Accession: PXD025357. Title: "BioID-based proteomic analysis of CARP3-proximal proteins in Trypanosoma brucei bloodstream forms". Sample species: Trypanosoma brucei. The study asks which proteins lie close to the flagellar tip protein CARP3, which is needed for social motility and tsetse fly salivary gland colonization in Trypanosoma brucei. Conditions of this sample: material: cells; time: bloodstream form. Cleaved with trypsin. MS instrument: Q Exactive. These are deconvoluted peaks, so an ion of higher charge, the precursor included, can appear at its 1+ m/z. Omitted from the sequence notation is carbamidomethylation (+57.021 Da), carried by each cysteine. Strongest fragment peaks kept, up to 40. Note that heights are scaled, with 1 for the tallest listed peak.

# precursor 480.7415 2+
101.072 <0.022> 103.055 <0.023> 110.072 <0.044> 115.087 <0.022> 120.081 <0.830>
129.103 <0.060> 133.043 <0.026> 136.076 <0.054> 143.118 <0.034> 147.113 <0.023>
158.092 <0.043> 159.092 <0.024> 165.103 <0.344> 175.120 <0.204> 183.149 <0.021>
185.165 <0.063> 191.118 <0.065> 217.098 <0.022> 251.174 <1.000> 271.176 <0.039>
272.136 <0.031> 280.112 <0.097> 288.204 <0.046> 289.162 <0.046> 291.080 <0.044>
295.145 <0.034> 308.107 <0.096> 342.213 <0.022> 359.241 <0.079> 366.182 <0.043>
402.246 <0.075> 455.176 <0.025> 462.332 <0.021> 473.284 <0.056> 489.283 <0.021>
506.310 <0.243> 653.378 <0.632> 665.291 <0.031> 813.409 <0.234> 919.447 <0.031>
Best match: FCFFALR
How sure: 0.99
Alternatives: nothing close
Mods: only the fixed ones | Error: -0.3 ppm | Explained intensity: 56% | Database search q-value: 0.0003 | From protein: Ubiquitin-like domain-containing protein (Tb10.389.1610, Q389D0) | Protein positions: 491-497 | Protein's organism: Trypanosoma brucei | Measured neutral mass: 959.468 Da
Annotation:
101.072 <0.022>(unassigned) 103.055 <0.023>(unassigned) 110.072 <0.044>(unassigned) 115.087 <0.022>(unassigned) 120.081 <0.830>(Imm-F)
129.103 <0.060>(unassigned) 133.043 <0.026>(Imm-C(cam)) 136.076 <0.054>(unassigned) 143.118 <0.034>(unassigned) 147.113 <0.023>(unassigned)
158.092 <0.043>(y1-NH3) 159.092 <0.024>(unassigned) 165.103 <0.344>(unassigned) 175.120 <0.204>(y1) 183.149 <0.021>(unassigned)
185.165 <0.063>(unassigned) 191.118 <0.065>(unassigned) 217.098 <0.022>(unassigned) 251.174 <1.000>(unassigned) 271.176 <0.039>(y2-NH3)
272.136 <0.031>(unassigned) 280.112 <0.097>(a2) 288.204 <0.046>(y2) 289.162 <0.046>(unassigned) 291.080 <0.044>(unassigned)
295.145 <0.034>(FF internal) 308.107 <0.096>(b2) 342.213 <0.022>(y3-NH3) 359.241 <0.079>(y3) 366.182 <0.043>(FFA internal)
402.246 <0.075>(unassigned) 455.176 <0.025>(b3) 462.332 <0.021>(unassigned) 473.284 <0.056>(unassigned) 489.283 <0.021>(y4-NH3)
506.310 <0.243>(y4) 653.378 <0.632>(y5) 665.291 <0.031>(unassigned) 813.409 <0.234>(y6) 919.447 <0.031>(unassigned)